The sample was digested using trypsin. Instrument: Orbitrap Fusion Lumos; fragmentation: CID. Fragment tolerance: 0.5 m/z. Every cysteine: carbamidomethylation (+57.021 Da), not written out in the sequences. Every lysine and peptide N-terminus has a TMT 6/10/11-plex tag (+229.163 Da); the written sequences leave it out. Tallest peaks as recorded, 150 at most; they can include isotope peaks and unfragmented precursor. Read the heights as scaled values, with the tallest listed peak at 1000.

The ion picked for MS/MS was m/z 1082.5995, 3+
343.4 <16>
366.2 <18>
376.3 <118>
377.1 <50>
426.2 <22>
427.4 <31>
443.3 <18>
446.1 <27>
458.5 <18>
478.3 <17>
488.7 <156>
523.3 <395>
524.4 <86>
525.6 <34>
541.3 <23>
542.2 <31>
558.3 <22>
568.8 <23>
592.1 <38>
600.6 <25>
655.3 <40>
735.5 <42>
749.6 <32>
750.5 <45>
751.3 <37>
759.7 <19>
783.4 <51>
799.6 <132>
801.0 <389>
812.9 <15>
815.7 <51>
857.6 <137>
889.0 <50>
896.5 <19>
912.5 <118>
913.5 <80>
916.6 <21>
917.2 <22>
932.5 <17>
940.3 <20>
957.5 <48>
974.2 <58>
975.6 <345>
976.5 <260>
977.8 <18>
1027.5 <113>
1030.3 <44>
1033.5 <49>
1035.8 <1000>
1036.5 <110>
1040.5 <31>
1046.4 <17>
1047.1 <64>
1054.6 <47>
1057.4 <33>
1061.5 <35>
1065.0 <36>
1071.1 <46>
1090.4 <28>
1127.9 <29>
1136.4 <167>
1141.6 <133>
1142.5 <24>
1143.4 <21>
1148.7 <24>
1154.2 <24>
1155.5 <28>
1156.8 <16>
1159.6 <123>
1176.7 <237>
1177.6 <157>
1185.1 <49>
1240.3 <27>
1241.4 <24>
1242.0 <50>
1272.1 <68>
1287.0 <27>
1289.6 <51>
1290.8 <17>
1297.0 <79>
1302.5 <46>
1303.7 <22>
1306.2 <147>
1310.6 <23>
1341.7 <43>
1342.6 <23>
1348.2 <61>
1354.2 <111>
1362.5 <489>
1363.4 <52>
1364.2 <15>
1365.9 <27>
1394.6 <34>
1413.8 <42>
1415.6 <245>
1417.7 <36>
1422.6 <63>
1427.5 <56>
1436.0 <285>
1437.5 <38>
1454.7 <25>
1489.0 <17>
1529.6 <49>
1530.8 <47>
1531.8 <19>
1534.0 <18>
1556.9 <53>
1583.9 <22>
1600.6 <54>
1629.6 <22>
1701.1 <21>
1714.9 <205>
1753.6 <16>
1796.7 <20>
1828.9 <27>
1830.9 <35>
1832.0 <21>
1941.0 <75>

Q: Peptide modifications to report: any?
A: None to report.

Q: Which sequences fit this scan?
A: LDQGGVIQDFINALDQLSNPELLFK 99%

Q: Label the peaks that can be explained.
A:
376.3: y1
523.3: y2
749.6: y4
975.6: y6
488.7: y6++
1176.7: y8
1417.7: y10
1830.9: y14
799.6: b6
912.5: b7
1040.5: b8
1155.5: b9
1415.6: b11
801.0: b13++
857.6: b14++
1828.9: b15
1035.8: b17++
1136.4: b19++
1362.5: b23++
1436.0: b24++
1159.6: y8-NH3
558.3: a3
524.4: y2 13C
913.5: b7 13C
976.5: y6 13C
1177.6: y8 13C
1832.0: y14 13C

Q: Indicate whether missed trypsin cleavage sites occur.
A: It has none.

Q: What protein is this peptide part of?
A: DNA-dependent protein kinase catalytic subunit (PRKDC, P78527), residues 3562 to 3586.

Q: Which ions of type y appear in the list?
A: y1, y2, y4, y6, y8, y10 and y14.

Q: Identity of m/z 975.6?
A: m/z 975.6 represents y6, namely the last 6 residues (PELLFK), charge 1+.